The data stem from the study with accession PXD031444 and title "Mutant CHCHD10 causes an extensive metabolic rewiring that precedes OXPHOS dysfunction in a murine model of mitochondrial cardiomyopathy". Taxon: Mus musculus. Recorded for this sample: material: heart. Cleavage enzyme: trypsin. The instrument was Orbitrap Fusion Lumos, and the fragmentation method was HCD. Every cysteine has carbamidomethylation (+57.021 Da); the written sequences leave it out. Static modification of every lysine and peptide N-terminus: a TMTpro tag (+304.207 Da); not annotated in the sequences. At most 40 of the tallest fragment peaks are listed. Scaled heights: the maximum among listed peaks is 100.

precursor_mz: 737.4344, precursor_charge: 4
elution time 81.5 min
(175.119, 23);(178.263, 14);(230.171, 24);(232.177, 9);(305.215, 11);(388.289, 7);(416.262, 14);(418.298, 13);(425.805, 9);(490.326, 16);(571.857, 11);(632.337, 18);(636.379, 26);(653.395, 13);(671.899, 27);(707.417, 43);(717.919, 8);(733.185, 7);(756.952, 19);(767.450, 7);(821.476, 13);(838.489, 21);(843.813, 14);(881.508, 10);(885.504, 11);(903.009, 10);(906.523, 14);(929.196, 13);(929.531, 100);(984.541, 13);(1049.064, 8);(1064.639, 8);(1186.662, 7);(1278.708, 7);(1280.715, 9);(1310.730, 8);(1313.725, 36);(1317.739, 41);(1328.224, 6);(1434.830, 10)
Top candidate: LKEYEAAVEQLKSEQIR, near certain, 99%
Modifications: only the fixed ones
Monoisotopic mass: 2945.7008 Da
Precursor error: +2.6 ppm
Bond coverage: 14 of 16
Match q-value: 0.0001
Protein: ATPase family AAA domain-containing protein 3A (Atad3a, Q925I1)
Location: 92-108
Species: Mus musculus
Precursor neutral mass: 2945.708 Da
What each peak is: 175.12 y1; 416.26 y3; 632.34 y5; 1064.64 y6; 653.40 y8++; 1434.83 y9; 717.92 y9++; 767.45 y10++; 838.49 y12++; 903.01 y13++; 984.54 y14++; 1049.06 y15++; 843.81 y16+++; 418.30 b1; 425.81 b2++; 490.33 b3++; 571.86 b4++; 636.38 b5++; 671.90 b6++; 707.42 b7++; 756.95 b8++; 821.48 b9++; 885.50 b10++; 305.22 whole tag